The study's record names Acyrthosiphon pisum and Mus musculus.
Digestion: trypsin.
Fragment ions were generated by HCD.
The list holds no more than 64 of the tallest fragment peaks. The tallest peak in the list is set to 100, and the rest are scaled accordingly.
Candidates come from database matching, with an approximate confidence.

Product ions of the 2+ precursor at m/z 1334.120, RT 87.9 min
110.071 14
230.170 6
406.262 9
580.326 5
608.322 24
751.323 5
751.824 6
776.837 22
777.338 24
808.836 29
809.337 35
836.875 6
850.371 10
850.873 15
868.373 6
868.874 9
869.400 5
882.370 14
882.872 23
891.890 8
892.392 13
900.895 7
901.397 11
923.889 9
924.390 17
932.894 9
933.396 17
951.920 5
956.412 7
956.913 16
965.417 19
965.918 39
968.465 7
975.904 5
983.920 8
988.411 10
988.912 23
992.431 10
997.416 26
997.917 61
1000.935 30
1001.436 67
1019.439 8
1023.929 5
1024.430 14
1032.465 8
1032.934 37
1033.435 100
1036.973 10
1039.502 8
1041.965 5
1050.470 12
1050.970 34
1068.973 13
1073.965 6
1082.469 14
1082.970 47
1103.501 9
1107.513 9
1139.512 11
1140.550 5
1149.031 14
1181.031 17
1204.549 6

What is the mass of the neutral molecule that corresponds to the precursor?
Evaluating 2 × (m/z − 1.00728) gives 2666.225 Da.

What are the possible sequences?
(tmtpro)-TSDM(ox)GGYATC(cam)HDFTEAVITALS (0.99)

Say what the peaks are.
1032.934 [b16++], 809.337 [b12++ isotope], 808.836 [b12++], 997.416 [b15++], 608.322 [b3], 882.872 [b13++ isotope], 988.912 [b15-H2O++ isotope], 924.390 [b14-H2O++ isotope], 933.396 [b14++ isotope], 110.071 [immonium H], 882.370 [b13++], 1082.469 [b17++], 988.411 [b15-H2O++], 406.262 [b1], 1103.501 [b8], 923.889 [b14-H2O++], 932.894 [b14++], 1032.465 [b7], 1039.502 [b8-CH4SO], 968.465 [b7-CH4SO], 1204.549 [b9], 751.824 [b11++ isotope], 1140.550 [b9-CH4SO], 869.400 [b6], 1023.929 [b16-H2O++], 580.326 [a3], 751.323 [b11++]

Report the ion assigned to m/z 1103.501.
The m/z 1103.501 peak is b8, meaning the first 8 residues (TSDMGGYA), charge 1+.

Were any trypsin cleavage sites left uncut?
It has none.

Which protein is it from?
Isocitrate dehydrogenase [NAD] subunit, mitochondrial (Idh3b, A0A668KL51, Mus musculus), residues 359 to 380.

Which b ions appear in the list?
b1, b3, b6, b7, b8, b9, b11, b12, b13, b14, b15, b16 and b17.